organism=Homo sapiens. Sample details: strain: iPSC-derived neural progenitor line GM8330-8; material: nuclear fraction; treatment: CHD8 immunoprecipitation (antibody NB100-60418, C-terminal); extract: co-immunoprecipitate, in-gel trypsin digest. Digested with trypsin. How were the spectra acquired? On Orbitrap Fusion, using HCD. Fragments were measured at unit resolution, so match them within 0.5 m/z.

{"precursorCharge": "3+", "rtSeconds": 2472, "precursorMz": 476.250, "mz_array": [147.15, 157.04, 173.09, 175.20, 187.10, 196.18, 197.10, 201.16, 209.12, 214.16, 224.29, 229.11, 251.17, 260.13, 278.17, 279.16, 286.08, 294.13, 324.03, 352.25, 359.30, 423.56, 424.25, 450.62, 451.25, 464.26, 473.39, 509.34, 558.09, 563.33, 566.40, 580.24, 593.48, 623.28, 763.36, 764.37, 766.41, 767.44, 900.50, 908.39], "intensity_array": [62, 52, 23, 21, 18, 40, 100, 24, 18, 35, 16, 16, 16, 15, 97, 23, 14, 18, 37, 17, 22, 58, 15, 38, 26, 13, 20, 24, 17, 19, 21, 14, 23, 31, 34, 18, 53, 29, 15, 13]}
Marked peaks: y1 (147.15); y2 (278.17); y3(2+) (197.10); y4 (464.26); y5 (563.33); y7 (763.36); y8 (900.50); y8(2+) (450.62); y10(2+) (558.09); y11(2+) (593.48); y2-H2O (260.13); b7-H2O(2+) (359.30); b9-H2O(2+) (473.39); b11-H2O(2+) (566.40); a2 (214.16); y7 M+1 (764.37)
Possible identities:
  QIATLHAQ(+0.98)VADMK	confident, 98%
Modified residues: deamidation on Q8
Calculated monoisotopic mass: 1425.7286 Da
Matched intensity: 47%
Bonds covered: 9 of 12
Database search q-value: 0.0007
Protein match: Myosin-9 (MYH9, P35579)
Precursor neutral mass: 1425.728 Da
Order not shown by the fragments: Q1-I2, T4-L5, A7-Q8